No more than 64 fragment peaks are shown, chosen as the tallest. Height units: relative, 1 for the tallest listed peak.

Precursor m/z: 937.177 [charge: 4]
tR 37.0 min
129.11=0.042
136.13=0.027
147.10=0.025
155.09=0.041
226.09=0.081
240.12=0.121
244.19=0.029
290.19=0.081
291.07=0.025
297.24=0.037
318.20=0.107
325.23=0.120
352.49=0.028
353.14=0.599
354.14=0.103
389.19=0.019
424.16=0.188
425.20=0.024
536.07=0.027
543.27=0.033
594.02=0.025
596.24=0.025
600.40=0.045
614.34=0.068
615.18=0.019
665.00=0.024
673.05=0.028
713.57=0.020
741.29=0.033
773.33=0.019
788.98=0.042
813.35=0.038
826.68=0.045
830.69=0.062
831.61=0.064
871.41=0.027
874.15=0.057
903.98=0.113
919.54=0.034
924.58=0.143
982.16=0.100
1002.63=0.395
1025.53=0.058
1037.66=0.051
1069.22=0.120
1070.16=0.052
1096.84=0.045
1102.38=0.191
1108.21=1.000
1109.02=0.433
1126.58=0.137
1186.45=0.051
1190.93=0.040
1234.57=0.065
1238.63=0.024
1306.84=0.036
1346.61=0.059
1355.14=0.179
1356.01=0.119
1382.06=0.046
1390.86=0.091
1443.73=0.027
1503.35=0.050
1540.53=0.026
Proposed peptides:
1. [Gln->pyro-Glu]-QQLAPGYPKAPGSSEDSSDTSSEDEEDAKRPQMPK	almost certain, 99%
Modifications: cyclisation to pyroglutamate on the N-terminus
Formula: C155H241N43O63S
Explained intensity: 71%
Protein match: Treacle protein domain-containing protein (Tcof1, Q3TAB2)
Residues: 348-382
Measured neutral mass: 3744.679 Da
Peak identities: y1-H2O (129.11) | imm. Y (136.13) | y1 (147.10) | y2-H2O (226.09) | b2 (240.12) | y2 (244.19) | a3 (325.23) | b3 (353.14) | b3 M+1 (354.14) | b4 (424.16) | b4 M+1 (425.20) | b12++ (596.24) | y11++ (665.00) | b7 (741.29) | y15++ (874.15) | y25+++ (903.98) | y16++ (924.58) | y17++ (982.16) | y28+++ (1002.63) | y18++ (1025.53) | b10 (1037.66) | y19++ (1069.22) | y31-H2O+++ (1102.38) | y31+++ (1108.21) | y20++ (1126.58) | y21++ (1190.93) | y22++ (1234.57) | y24++ (1306.84) | y25++ (1355.14) | y26++ (1390.86) | y12 (1443.73) | y28++ (1503.35)

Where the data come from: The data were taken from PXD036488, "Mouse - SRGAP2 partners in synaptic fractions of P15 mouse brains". The sample comes from Mus musculus. Sample conditions: strain: Swiss; material: brain synaptic membrane fraction; time: postnatal day 15; extract: co-immunoprecipitation, on-bead tryptic digest. The protease here was trypsin. Note that the data were acquired on Orbitrap Fusion with HCD fragmentation. MS2 resolution: low (0.5 m/z tolerance).